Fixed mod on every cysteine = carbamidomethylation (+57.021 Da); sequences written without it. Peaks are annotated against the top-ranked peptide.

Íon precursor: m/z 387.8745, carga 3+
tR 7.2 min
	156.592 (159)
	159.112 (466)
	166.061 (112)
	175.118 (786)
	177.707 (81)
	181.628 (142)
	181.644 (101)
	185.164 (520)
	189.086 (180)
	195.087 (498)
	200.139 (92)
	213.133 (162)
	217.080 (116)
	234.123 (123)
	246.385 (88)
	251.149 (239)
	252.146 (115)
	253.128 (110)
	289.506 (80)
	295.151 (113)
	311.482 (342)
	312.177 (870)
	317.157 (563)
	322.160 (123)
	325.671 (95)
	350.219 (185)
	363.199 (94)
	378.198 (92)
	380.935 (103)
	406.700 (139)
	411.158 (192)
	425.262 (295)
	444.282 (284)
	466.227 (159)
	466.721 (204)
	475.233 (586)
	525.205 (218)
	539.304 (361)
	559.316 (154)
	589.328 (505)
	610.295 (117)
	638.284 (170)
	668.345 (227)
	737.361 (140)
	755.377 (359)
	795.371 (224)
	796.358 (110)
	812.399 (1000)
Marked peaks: y1 +R = 175.12, y2 +H = 312.18, y2^2 = 156.59, y3 +L = 425.26, y3^2 = 213.13, y4 +N = 539.30, y5 +E = 668.35, y6 +S = 755.38, y7 +G = 812.40, y7^2 = 406.70, y8^2 +H = 475.23, y8^3 = 317.16, b3 +VIH = 350.22, b7 = 737.36, y2-NH3 = 295.15, y5-H2O^2 = 325.67, y7-NH3 = 795.37, y8-H2O^2 = 466.23, y8-NH3^2 = 466.72, a2 = 185.16, int(SE-CO) = 189.09, int(HG) = 195.09, int(SE) = 217.08, int(IH) = 251.15, int(HGSE) = 411.16
Suggested sequence: VIHGSENLHR 0.99
PTMs: none
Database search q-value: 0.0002
From protein: Vacuolar basic amino acid transporter VSB1 (VSB1, P53273)
Position in protein: 80-89
Order not fixed by the main ion series: V1-I2

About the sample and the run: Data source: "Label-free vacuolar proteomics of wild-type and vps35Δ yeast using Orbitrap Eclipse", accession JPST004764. The sample was obtained from Saccharomyces cerevisiae. Recorded for this sample: strain: BY4741; material: isolated vacuoles; genotype: wild type; time: stationary phase. Cleavage enzyme: trypsin. Spectra were acquired by HCD fragmentation; the instrument was Orbitrap Eclipse.